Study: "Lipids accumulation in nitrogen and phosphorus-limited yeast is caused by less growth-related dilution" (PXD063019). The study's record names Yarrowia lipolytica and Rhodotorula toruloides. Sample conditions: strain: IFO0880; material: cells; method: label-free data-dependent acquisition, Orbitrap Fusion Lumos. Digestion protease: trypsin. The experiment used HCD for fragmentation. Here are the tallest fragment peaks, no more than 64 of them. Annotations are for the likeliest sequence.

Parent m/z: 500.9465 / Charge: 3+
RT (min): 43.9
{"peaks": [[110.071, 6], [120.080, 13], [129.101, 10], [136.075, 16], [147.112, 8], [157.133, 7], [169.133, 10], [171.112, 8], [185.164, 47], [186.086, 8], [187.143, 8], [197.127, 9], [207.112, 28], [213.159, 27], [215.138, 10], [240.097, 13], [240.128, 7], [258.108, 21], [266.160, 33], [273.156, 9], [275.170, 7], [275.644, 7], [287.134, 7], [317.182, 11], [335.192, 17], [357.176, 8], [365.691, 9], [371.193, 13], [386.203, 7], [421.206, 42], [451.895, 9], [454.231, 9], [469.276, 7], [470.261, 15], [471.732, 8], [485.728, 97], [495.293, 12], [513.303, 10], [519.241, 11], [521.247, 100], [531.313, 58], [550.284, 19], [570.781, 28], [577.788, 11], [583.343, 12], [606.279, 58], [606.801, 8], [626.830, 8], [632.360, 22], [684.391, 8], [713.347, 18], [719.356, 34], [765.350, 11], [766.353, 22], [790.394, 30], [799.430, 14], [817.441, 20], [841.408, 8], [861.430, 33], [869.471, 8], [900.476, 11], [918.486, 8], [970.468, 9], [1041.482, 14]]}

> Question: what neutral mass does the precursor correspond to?
1499.818 Da = 3 × (m/z − 1.00728).

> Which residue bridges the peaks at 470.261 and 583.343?
The gap comes to 113.082. The residue that fits is leucine or isoleucine (L/I), residue mass 113.084.

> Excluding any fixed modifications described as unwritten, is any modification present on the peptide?
None to report.

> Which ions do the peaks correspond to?
y1	147.112
y3	335.192
y5	531.313
y5 2+	266.160
y6	632.360
y8	817.441
y9	918.486
b2	213.159
b4	470.261
b5	583.343
b6	684.391
b8	869.471
y1-H2O	129.101
y3-H2O	317.182
y5-H2O	513.303
y8-H2O	799.430
y9-H2O	900.476
a2	185.164
int. TGQ	287.134
int. LEQ	371.193

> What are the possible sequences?
VLEQLTGQTPVTSK
Estimated confidence: 0.99
Not ruled out: none close
Likely interfering peptide: RHNAAYQEAVAALSDEQK (4+), giving y2 275.170, y4 519.241, b5 550.284, b6 713.347, y6 719.356, y7 790.394, b7 841.408, y8 861.430, b9 1041.482